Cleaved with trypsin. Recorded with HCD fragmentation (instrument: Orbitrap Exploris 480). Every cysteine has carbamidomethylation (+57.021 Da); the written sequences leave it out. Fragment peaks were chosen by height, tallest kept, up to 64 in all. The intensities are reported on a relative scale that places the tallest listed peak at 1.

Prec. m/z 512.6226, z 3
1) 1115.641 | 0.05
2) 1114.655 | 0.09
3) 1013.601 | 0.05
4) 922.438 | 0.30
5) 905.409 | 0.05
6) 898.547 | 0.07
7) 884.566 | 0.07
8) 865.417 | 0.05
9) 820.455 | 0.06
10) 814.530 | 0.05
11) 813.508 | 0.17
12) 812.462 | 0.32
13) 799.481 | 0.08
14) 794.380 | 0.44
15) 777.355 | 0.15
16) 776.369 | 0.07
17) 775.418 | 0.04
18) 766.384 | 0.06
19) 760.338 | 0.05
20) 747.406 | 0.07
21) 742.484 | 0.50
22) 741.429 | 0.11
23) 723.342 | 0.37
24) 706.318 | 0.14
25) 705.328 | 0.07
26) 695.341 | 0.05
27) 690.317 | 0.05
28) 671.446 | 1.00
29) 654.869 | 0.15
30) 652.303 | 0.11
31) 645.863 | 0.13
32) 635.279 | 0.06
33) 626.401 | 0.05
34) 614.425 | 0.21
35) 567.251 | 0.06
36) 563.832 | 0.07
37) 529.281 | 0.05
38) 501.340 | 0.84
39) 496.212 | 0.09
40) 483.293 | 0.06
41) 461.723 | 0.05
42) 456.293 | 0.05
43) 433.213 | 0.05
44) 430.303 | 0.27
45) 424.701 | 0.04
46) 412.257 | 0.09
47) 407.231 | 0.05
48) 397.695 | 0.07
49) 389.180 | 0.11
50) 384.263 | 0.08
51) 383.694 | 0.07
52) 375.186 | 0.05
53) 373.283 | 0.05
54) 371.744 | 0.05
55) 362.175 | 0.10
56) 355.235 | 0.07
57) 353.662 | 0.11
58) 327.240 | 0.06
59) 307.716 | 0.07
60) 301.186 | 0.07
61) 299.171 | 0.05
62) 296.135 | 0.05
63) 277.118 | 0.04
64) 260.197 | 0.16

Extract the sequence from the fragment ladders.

The neutral mass calculated from the precursor m/z 512.6226 and charge 3+ is 1534.846 Da.

y ladder as read from the C-terminus, with water plus a proton (19.018) as the base:
y2 260.197: +241.179 = a gap that could be K + L/I
y3 373.283: +113.086 = L/I
y4 430.303: +57.020 = G
y5 501.340: +71.037 = A
y6 614.425: +113.085 = L/I
y7 671.446: +57.021 = G
y8 742.484: +71.038 = A
y 1013.601: +271.117 = a gap that could be D + R
y 1114.655: +101.054 = T
The gap from the last y ion to the whole peptide (MH+) is 421.20, which corresponds to an unread stretch

b ions, from the N-terminus, starting at a proton (1.007):
b 652.303: +651.296 = an unread stretch
b 723.342: +71.039 = A
b 794.380: +71.038 = A
b 865.417: +71.037 = A
b 922.438: +57.021 = G

Joining the ladders at b 652.303 and y 1013.601: 129.04 = E

Result: [gap 421.20]TEAAAGLAGL[gap 241.179], incomplete where a mass is shown. L = Leu or Ile.

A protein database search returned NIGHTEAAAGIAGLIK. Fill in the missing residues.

421.20 Da is NIGH, whose residues add up to 421.207.
241.179 Da is IK, whose residues add up to 241.179.
Total: 1534.847 Da calculated, 1534.846 Da from the precursor.

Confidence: firm, 99%
Labelled peaks: 260.197 y2+, 296.135 internal GHT, 299.171 internal GIAG, 307.716 y6++, 353.662 b7-NH3++, 355.235 internal IAGL, 362.175 b7++, 371.744 y8++, 373.283 y3+, 389.180 b8-NH3++, 397.695 b8++, 424.701 b9-NH3++, 430.303 y4+, 433.213 b9++, 461.723 b10++, 501.340 y5+, 614.425 y6+, 635.279 b6-NH3+, 645.863 y14-H2O++, 652.303 b6+, 654.869 y14++, 671.446 y7+, 705.328 b7-H2O+, 706.318 b7-NH3+, 723.342 b7+, 742.484 y8+, 766.384 a8+, 776.369 b8-H2O+, 777.355 b8-NH3+, 794.380 b8+, 865.417 b9+, 905.409 b10-NH3+, 922.438 b10+, 1013.601 y11+, 1114.655 y12+